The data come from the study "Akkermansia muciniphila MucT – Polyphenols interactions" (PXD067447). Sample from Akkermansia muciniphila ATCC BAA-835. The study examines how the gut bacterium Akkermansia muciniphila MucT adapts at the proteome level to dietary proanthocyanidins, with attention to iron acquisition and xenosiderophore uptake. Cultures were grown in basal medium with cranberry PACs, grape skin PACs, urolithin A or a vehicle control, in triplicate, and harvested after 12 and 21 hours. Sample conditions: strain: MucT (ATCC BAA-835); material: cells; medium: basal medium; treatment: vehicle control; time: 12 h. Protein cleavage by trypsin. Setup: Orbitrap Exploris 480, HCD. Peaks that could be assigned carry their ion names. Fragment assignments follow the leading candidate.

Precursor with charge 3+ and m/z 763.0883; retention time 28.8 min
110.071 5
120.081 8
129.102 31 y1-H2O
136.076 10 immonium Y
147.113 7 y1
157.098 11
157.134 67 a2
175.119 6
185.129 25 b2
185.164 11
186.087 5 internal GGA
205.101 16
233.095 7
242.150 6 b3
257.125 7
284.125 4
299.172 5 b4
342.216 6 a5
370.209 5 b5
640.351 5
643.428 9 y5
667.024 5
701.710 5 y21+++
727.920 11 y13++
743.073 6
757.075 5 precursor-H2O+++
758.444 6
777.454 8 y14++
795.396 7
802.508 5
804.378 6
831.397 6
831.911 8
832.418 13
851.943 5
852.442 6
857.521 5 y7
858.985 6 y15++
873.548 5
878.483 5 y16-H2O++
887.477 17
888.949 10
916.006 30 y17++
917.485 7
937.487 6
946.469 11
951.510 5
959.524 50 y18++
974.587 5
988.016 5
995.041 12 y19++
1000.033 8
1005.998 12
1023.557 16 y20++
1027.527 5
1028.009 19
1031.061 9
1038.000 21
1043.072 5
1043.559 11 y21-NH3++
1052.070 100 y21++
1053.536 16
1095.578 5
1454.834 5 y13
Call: ALGGASGGYVSGPKEVVDVLRQK (confidence 99%)
Modifications: none; Calculated monoisotopic mass: 2286.2332 Da; Error: +4.3 ppm; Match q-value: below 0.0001; Taxon: Akkermansia muciniphila; Precursor neutral mass: 2286.243 Da